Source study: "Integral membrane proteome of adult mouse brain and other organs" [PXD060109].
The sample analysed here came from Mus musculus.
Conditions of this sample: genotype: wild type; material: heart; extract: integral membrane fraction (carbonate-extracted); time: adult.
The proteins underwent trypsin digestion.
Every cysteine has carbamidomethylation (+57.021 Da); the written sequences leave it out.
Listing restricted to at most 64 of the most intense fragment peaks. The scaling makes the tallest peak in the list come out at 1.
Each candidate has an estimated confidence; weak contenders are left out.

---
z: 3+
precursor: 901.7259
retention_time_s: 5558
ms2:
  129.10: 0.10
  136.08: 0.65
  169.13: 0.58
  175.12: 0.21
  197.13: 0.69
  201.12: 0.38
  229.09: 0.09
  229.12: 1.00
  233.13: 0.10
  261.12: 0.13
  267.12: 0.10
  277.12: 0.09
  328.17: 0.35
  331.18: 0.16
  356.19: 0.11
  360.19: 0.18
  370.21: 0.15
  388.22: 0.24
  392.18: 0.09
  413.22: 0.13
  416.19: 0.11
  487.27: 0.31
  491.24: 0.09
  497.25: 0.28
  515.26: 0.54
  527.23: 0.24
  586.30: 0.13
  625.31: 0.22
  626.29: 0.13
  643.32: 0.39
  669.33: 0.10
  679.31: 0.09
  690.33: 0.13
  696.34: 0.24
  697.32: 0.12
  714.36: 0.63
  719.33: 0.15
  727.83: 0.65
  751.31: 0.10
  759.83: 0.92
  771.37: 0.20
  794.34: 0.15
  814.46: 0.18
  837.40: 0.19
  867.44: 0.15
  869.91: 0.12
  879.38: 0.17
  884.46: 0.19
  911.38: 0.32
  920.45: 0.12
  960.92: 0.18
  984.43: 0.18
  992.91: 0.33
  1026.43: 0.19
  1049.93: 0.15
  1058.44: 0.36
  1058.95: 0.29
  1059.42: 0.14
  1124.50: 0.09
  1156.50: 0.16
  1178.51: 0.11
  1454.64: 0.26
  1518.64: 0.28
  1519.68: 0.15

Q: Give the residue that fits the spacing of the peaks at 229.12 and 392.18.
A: The difference is 163.06, which corresponds to tyrosine (Y), residue mass 163.06.

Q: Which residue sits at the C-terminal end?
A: Arginine, R.

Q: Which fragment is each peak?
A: 175.12 is y1 +R | 690.33 is y5 | 837.40 is y6 +F | 984.43 is y7 +M[+15.9949] | 1178.51 is y9 +GH | 1518.64 is y12 +PEN | 759.83 is y12^2 | 911.38 is y15^2 +STD | 992.91 is y16^2 +Y | 1058.44 is y17^2 +M | 1156.50 is y19^2 +PV | 229.12 is b2 +VE | 392.18 is b3 +Y | 727.83 is y12-CH4SO^2 | 751.31 is y12-NH3^2 | 879.38 is y15-CH4SO^2 | 960.92 is y16-CH4SO^2 | 1026.43 is y17-CH4SO^2 | 1049.93 is y17-NH3^2 | 1124.50 is y19-CH4SO^2 | 201.12 is a2 | 328.17 is internal-PVM | 360.19 is internal-YPV | 679.31 is internal-PVMYST | 136.08 is immonium Y

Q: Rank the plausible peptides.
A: VEYPVMYSTDPENGHM[+15.9949]FNCIQR
Conf.: near certain, 99%

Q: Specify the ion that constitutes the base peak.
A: The annotation at m/z 229.12 is b2, which stands for the first 2 residues (VE), charge 1+.

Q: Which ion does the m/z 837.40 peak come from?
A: m/z 837.40 is labelled y6, which refers to the last 6 residues (FNCIQR), charge 1+.

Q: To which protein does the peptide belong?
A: Glutathione S-transferase 3, mitochondrial (Mgst3, Q9CPU4), residues 38 to 59.

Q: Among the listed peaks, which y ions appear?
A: y1, y5, y6, y7, y9, y12, y15, y16, y17 and y19.